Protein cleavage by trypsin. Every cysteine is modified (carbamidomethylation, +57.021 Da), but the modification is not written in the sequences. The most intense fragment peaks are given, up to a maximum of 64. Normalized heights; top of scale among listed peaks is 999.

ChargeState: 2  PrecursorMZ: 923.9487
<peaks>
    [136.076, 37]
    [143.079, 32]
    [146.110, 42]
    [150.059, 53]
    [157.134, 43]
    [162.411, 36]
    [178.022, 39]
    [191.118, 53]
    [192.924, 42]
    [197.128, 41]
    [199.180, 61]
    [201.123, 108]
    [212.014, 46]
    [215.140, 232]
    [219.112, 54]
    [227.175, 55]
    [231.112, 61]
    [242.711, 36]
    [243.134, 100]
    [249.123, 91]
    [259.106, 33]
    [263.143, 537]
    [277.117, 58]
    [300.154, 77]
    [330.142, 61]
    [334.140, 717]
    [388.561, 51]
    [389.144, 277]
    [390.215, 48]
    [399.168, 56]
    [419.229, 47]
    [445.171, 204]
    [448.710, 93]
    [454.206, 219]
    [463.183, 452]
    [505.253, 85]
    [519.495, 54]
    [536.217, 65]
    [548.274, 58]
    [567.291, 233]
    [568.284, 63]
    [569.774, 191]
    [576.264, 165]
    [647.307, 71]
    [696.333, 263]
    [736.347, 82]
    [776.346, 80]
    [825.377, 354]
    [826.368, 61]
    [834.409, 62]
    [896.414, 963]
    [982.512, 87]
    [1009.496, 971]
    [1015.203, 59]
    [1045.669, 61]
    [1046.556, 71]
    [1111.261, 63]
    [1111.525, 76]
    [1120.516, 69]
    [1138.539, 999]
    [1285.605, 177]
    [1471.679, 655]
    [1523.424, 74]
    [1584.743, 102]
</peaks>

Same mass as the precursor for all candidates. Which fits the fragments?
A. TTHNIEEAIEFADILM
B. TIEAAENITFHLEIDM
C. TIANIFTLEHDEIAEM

TTHNIEEAIEFADILM (A). b and y ions matched: 16 for A, 2 for B and 2 for C.

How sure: secure
Matched peaks:
* 150.059 = y1
* 191.118 = int FA-CO
* 199.180 = int IL-CO
* 215.140 = int IE-CO
* 219.112 = int FA
* 227.175 = int IL
* 243.134 = int IE
* 249.123 = int EF-CO
* 263.143 = y2
* 277.117 = int EF
* 300.154 = int ADI
* 334.140 = int FAD
* 448.710 = b8 2+
* 454.206 = b4
* 463.183 = int EFAD
* 505.253 = b9 2+
* 567.291 = b5
* 569.774 = b10 2+
* 696.333 = b6
* 736.347 = b13 2+
* 825.377 = b7
* 896.414 = b8
* 1009.496 = b9
* 1138.539 = b10
* 1285.605 = b11
* 1471.679 = b13
* 1584.743 = b14